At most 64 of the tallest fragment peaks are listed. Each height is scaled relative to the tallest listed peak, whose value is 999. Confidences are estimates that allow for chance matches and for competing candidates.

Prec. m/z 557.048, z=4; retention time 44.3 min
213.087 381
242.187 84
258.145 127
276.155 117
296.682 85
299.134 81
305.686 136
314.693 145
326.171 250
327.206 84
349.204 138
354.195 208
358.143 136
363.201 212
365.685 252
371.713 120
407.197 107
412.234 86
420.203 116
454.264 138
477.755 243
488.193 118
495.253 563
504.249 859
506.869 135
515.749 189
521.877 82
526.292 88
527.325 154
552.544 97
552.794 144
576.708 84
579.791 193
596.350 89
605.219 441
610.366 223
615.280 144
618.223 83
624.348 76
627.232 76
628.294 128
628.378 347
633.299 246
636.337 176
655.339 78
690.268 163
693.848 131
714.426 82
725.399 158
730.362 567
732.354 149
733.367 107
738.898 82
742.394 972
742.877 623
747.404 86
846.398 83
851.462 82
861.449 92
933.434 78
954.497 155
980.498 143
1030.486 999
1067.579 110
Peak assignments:
- y2 +EK, 276.155
- y3 +M, 407.197
- y4 +P, 504.249
- y5 +E, 633.299
- y6 +V, 732.354
- y7 +N, 846.398
- y8 +S, 933.434
- y9 +P, 1030.486
- y9²⁺, 515.749
- y10²⁺ +K, 579.791
- y11²⁺ +I, 636.337
- y12²⁺ +D, 693.848
- y13³⁺ +P, 495.253
- b4, 527.325
- b5 +T, 628.378
- b5²⁺, 314.693
- b6²⁺ +N, 371.713
- b8 +PD, 954.497
- b8²⁺, 477.755
- b9 +I, 1067.579
- b13²⁺, 747.404
- b15²⁺ +VE, 861.449
- y2-H2O, 258.145
- y5-H2O, 615.280
- y13-H2O²⁺, 733.367
- b5-H2O, 610.366
- b5-H2O²⁺, 305.686
- b6-NH3, 725.399
- b6-NH3²⁺, 363.201
- b13-NH3²⁺, 738.898
- parent-H2O⁴⁺, 552.544
- parent-NH3⁴⁺, 552.794
- parent³⁺, 742.394
- internal PD, 213.087
- internal KL, 242.187
- internal PSN, 299.134
- internal PDI, 326.171
- internal EPM, 358.143
- internal PDIK, 454.264
Match: RKLETNPDIKPSNVEPMEK
Confidence in the match: 99%
Modified residues: none
Theoretical neutral mass: 2224.1522 Da
Share of listed intensity explained: 68%
Bond coverage: 14 of 18
Protein match: Guanine nucleotide-binding protein-like 3 (GNL3, Q9BVP2)
Residues: 90-108
Taxon: Homo sapiens
Order not shown by the fragments: R1-E4, E18-K19

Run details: The sample is from Homo sapiens. Experimental condition: run type: fraction series; material: cell lysate tryptic digest; method: 2D SCX-RP UHPLC-MS/MS, long gradients; fraction: SCX 100 mM salt step. Protease used: trypsin. Fragmentation used: HCD.